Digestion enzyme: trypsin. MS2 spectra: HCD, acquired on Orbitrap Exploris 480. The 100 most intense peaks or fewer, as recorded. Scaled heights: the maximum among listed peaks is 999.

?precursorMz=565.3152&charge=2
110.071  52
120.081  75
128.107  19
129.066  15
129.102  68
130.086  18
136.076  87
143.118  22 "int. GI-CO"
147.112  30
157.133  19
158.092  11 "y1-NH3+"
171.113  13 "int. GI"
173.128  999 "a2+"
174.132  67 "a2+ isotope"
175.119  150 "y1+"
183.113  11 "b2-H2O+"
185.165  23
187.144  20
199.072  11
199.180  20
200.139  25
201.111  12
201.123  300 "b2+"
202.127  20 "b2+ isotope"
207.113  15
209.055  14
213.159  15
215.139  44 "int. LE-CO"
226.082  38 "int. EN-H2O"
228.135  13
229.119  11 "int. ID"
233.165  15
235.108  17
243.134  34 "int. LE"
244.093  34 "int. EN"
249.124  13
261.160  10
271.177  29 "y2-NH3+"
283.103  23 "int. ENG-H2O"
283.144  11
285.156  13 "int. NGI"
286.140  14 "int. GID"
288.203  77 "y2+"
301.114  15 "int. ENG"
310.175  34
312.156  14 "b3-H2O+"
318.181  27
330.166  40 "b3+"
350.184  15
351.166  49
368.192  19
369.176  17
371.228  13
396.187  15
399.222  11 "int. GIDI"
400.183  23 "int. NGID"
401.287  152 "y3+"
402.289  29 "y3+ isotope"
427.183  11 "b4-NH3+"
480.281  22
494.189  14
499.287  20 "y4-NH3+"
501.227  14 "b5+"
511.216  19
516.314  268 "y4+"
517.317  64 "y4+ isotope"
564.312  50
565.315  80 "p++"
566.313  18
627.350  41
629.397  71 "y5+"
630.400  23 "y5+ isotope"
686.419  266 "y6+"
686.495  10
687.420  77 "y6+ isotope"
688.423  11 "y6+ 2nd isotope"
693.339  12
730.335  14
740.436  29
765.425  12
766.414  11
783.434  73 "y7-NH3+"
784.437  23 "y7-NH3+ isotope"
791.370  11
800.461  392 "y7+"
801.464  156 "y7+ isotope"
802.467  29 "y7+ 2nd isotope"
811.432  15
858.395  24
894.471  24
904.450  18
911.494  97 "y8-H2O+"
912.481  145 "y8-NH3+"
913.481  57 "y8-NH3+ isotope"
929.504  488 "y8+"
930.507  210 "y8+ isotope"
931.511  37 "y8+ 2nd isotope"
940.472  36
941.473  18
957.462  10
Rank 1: SLENGIDIIR
Estimated probability: 0.99
Other candidates: none in contention
Modified residues: none | Chemical formula: C48H84N14O17 | Monoisotopic mass: 1128.6139 Da | Share of listed intensity explained: 80% | Bonds covered: 8 of 9 | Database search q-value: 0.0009 | Measured neutral mass: 1128.616 Da | Order taken from the database: S1-L2